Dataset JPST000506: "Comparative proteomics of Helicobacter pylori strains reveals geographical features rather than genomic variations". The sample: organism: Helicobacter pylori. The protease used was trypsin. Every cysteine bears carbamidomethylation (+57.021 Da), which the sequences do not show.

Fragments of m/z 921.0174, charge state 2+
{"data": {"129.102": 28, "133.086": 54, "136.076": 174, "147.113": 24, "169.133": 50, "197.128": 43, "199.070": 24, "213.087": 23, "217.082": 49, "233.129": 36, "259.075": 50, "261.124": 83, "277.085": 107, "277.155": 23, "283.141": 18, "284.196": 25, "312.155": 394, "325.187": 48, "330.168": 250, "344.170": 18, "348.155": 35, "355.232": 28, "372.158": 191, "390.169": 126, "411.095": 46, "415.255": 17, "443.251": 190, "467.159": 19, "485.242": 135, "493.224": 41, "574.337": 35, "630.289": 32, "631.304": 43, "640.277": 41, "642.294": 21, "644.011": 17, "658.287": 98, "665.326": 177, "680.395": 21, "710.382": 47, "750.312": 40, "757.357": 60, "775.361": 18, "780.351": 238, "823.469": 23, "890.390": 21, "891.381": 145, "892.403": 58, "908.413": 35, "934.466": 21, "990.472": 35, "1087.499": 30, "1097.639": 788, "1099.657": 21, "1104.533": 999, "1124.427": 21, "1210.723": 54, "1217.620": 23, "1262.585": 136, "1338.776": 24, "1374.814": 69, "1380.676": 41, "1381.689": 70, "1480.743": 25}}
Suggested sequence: EM(+15.99)LLQIPIALEWLQK [0.99]
Modified residues: oxidation on M2
Molecular formula: C86H141N19O23S
Bonds covered: 7 of 14
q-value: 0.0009
Source protein: DNA polymerase I (polA, P56105)
Residues: 93-107
Measured neutral mass: 1840.020 Da
Order not fixed by the main ion series: E1-M2, P7-E11, W12-Q14
Peak identities: 129.102: y1-H2O, 147.113: y1, 213.087: b2-CH4SO, 259.075: b2-H2O, 277.085: b2, 355.232: internal LLQ, 372.158: b3-H2O, 390.169: b3, 485.242: b4-H2O, 574.337: y4, 631.304: b5, 680.395: b6-CH4SO, 710.382: internal PIALEW, 1097.639: y9, 1210.723: y10, 1338.776: y11